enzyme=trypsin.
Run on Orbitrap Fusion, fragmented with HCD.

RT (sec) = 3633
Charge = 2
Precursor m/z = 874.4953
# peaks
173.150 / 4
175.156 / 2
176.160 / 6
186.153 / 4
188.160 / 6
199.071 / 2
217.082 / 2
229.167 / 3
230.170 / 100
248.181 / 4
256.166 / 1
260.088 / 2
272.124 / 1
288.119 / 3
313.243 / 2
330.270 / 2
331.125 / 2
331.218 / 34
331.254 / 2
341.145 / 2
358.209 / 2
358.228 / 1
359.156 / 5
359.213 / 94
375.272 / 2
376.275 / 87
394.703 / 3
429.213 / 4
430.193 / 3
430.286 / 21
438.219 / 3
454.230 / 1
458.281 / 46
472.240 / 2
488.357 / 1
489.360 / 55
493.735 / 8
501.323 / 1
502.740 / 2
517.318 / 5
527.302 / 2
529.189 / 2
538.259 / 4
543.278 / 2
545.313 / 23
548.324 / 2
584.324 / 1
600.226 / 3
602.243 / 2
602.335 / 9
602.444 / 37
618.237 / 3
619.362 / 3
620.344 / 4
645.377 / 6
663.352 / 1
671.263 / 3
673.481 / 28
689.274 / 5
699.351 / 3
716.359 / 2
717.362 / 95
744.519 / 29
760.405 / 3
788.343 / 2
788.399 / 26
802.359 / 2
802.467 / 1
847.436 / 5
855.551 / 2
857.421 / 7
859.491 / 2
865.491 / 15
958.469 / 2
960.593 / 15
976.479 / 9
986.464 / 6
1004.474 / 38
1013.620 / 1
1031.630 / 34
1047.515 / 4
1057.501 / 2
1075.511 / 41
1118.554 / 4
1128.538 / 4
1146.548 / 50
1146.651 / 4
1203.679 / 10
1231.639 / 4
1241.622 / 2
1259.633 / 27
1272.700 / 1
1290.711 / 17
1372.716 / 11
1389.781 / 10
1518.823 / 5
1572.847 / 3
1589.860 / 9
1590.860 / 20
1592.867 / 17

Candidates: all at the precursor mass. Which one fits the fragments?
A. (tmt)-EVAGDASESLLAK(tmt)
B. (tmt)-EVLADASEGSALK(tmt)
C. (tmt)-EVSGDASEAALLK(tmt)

C fits best.

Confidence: very high
Labelled peaks: 199.071 [internal SE-H2O] | 217.082 [internal SE] | 230.170 [tag ion] | 256.166 [internal AAL] | 260.088 [internal SGD] | 272.124 [internal EAA] | 288.119 [internal ASE] | 331.125 [internal SGDA] | 331.218 [a1] | 359.156 [internal VSGD] | 359.213 [b1] | 376.275 [y1] | 430.286 [a2] | 458.281 [b2] | 489.360 [y2] | 517.318 [a3] | 527.302 [b3-H2O] | 545.313 [b3] | 584.324 [b4-H2O] | 602.335 [b4] | 602.444 [y3] | 673.481 [y4] | 699.351 [b5-H2O] | 717.362 [b5] | 744.519 [y5] | 760.405 [a6] | 788.399 [b6] | 855.551 [y6-H2O] | 857.421 [b7-H2O] | 865.491 [parent-H2O++] | 960.593 [y7] | 976.479 [a8] | 986.464 [b8-H2O] | 1004.474 [b8] | 1013.620 [y8-H2O] | 1031.630 [y8] | 1047.515 [a9] | 1057.501 [b9-H2O] | 1075.511 [b9] | 1118.554 [a10] | 1128.538 [b10-H2O] | 1146.548 [b10] | 1146.651 [y9] | 1203.679 [y10] | 1231.639 [a11] | 1241.622 [b11-H2O] | 1259.633 [b11] | 1272.700 [y11-H2O] | 1290.711 [y11] | 1372.716 [b12] | 1389.781 [y12]